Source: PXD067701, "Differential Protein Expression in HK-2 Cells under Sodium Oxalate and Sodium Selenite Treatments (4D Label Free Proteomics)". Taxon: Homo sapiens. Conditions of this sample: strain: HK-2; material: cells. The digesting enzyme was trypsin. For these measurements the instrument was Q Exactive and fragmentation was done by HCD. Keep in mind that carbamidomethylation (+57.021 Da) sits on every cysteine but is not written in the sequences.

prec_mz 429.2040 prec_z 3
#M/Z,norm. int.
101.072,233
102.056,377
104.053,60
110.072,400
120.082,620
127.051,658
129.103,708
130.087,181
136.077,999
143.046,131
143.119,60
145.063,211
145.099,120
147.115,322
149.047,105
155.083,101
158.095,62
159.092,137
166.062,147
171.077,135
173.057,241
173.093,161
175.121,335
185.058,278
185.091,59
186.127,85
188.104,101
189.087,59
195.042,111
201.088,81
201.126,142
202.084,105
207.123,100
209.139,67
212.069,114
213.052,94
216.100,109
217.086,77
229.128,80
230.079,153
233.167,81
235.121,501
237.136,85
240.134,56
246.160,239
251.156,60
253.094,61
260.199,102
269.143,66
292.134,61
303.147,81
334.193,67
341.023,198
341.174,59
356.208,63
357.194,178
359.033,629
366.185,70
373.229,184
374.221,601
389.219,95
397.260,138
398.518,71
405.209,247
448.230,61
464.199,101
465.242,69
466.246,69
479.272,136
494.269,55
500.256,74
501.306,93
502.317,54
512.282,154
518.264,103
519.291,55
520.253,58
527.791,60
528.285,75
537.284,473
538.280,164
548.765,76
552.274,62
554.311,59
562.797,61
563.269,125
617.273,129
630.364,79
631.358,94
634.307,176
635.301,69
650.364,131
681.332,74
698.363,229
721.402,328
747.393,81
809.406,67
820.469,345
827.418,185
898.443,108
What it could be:
* GDNTAEWDHLK [almost certain, 99%]
PTMs: none
Monoisotopic mass: 1284.5735 Da
Bonds covered: 9 of 10
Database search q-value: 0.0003
Species: Homo sapiens
Annotated peaks:
  102.056 immonium E
  110.072 immonium H
  129.103 y1-18
  130.087 y1-17
  145.063 a2
  147.115 y1
  159.092 immonium W
  173.057 b2
  260.199 y2
  341.174 y5-17^2
  397.260 y3
  405.209 y6-18^2
  494.269 y4-18
  500.256 y8^2
  512.282 y4
  548.765 y9-17^2
  681.332 y5-17
  698.363 y5
  809.406 y6-18
  827.418 y6
  898.443 y7